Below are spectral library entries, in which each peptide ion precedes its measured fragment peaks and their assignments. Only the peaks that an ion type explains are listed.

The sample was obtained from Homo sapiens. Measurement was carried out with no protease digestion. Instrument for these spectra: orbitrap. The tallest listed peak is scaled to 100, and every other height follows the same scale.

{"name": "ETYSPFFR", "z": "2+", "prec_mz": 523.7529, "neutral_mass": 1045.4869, "peaks": [[74.061, 1, "imm T"], [84.045, 3, "imm E-H2O"], [102.055, 3, "a1"], [112.087, 2, "imm R-NH3"], [120.081, 10, "imm F"], [136.076, 52, "imm Y"], [175.120, 10, "y1"], [185.093, 11, "int. SP"], [203.103, 8, "a2"], [213.087, 8, "b2-H2O"], [217.134, 4, "int. PF-CO"], [223.108, 8, "int. YS-CO"], [231.098, 3, "b2"], [245.128, 3, "int. PF"], [251.103, 4, "int. YS"], [305.162, 1, "y2-NH3"], [322.188, 5, "y2"], [327.175, 1, "y5^2+"], [376.151, 3, "b3-H2O"], [463.182, 4, "b4-H2O"], [469.258, 8, "y3"], [549.284, 5, "y4-NH3"], [566.310, 100, "y4"], [653.341, 43, "y5"], [816.404, 36, "y6"], [917.456, 2, "y7"]]}
Match confidence: high, 99%